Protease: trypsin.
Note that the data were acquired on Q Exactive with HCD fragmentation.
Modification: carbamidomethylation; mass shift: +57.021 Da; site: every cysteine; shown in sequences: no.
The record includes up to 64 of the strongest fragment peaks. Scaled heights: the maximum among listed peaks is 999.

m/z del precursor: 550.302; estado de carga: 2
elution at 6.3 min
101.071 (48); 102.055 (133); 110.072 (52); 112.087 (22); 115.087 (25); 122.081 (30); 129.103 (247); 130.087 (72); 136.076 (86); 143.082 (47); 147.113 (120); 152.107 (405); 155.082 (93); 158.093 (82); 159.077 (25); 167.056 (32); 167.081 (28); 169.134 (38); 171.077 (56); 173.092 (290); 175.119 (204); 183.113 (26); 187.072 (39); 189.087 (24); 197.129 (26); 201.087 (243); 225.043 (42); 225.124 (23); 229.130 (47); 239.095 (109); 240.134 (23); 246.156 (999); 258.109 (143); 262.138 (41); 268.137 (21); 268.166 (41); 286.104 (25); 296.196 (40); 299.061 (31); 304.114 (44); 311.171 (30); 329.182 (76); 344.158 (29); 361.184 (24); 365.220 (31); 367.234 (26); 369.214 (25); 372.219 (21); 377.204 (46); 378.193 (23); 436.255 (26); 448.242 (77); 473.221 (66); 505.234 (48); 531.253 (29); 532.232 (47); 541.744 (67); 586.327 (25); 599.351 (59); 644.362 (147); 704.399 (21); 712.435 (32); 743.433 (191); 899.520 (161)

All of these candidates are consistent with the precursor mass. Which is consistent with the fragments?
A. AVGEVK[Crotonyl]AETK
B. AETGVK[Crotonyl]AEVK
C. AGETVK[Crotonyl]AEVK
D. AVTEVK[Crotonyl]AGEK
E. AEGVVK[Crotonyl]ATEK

E. Matched ions (b and y): 6 for A, 3 for B, 2 for C, 1 for D and 9 for E.

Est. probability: 99%
Ion assignments: a2 (173.092); y1-H2O (129.103); b2 (201.087); y6 (743.433); y8 (899.520); y5 (644.362); b3 (258.109); immonium E (102.055); y1 (147.113); y4 (448.242); y1-NH3 (130.087); y3 (377.204); internal-VK[Crotonyl]A (367.234); internal-K[Crotonyl]AT (369.214); y6++ (372.219)